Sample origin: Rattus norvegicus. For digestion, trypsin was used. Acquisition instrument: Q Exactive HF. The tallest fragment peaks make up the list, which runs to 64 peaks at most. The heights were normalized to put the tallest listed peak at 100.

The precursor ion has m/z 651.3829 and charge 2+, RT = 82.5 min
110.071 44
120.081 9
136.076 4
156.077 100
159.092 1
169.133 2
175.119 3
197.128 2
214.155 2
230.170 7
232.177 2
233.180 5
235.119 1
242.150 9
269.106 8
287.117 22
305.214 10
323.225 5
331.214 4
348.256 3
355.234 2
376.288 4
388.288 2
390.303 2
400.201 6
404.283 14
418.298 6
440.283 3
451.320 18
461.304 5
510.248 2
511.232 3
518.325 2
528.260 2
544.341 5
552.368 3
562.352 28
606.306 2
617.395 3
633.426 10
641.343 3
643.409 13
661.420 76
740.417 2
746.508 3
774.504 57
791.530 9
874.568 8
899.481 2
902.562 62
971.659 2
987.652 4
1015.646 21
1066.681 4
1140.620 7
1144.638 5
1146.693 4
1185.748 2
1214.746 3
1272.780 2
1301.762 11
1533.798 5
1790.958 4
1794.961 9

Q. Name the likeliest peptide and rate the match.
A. [TMTpro]-VGTVLQLMH
Reliability: very strong

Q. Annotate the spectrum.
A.
y1: 156.077
b4: 661.420
b6: 902.562
b5: 774.504
Imm-H: 110.071
b3: 562.352
y2: 287.117
b7: 1015.646
b1: 404.283
b4-18: 643.409
parent: 1301.762
a4: 633.426
tag ion: 305.214
int(LQ): 242.150
a6: 874.568
y2-18: 269.106
y3: 400.201
b3-18: 544.341
b2: 461.304
b8: 1146.693
a1: 376.288
a7: 987.652
a5: 746.508
y5: 641.343
y4-17: 511.232
int(LQL): 355.234
y4-18: 510.248
int(LQ-28): 214.155
y4: 528.260
y6: 740.417

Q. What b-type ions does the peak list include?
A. b1, b2, b3, b4, b5, b6, b7 and b8.

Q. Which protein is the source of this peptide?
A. Neurobeachin (Nbea, A0A8I6AP41), residues 629 to 637.

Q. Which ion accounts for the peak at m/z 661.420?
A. That's b4 at m/z 661.420, in other words the first 4 residues (VGTV), charge 1+.

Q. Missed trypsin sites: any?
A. Zero.